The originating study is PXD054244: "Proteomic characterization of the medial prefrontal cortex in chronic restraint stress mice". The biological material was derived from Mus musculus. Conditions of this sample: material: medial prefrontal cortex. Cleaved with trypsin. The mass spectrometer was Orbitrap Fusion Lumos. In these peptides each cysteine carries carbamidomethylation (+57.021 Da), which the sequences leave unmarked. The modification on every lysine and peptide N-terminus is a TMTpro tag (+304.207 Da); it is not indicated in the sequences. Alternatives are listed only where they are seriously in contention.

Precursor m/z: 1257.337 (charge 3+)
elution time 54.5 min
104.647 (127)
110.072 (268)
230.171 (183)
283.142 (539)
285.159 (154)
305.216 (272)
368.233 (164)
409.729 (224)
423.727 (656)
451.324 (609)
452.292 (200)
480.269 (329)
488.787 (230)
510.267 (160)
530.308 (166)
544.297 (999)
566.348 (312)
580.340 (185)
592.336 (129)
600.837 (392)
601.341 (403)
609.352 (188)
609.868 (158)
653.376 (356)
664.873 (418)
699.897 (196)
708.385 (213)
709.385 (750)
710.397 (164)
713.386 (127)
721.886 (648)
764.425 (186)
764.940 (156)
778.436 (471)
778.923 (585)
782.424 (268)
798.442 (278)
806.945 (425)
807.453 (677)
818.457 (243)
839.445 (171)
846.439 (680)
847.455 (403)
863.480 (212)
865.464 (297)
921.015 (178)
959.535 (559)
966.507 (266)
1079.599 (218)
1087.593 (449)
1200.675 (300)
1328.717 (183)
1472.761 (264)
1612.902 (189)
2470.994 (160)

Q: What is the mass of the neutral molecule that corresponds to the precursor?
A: Evaluating 3 × (m/z − 1.00728) gives 3768.989 Da.

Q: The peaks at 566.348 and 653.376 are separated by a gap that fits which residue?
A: Observed 87.028, residue mass 87.032, matched to serine (S).

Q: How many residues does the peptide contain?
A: Length: 28 residues.

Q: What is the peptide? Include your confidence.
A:
#1 FQEHLQLQNLGINPANIGFSTLTM[Oxidation]ESDK [near certain]

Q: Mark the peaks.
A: 544.297 is b6++, 709.385 is b3, 846.439 is b4, 807.453 is b11++ iso1, 423.727 is b4++, 721.886 is b9++, 451.324 is y1, 959.535 is b5, 283.142 is internal NPA, 778.436 is b10++, 1087.593 is b6, 806.945 is b11++, 664.873 is b8++, 601.341 is b7++ iso1, 600.837 is b7++, 653.376 is y3, 480.269 is b5++, 566.348 is y2, 1200.675 is b7, 865.464 is y5-CH4SO, 798.442 is b11-NH3++, 305.216 is tag ion, 782.424 is y4, 110.072 is H immonium, 966.507 is y6-CH4SO, 1079.599 is y7-CH4SO, 863.480 is b12++, 1612.902 is b11, 764.425 is y4-H2O, 580.340 is b2, 1328.717 is b8, 285.159 is internal NLG, 592.336 is b7-NH3++, 713.386 is b9-NH3++

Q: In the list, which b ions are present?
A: b2, b3, b4, b5, b6, b7, b8, b9, b10, b11 and b12.

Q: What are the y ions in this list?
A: y1, y2, y3 and y4.

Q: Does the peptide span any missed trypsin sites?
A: Zero missed sites.

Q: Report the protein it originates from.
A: Clathrin heavy chain 1 (Cltc, Q68FD5), residues 9 to 36; number of other genes with the same peptide: 1.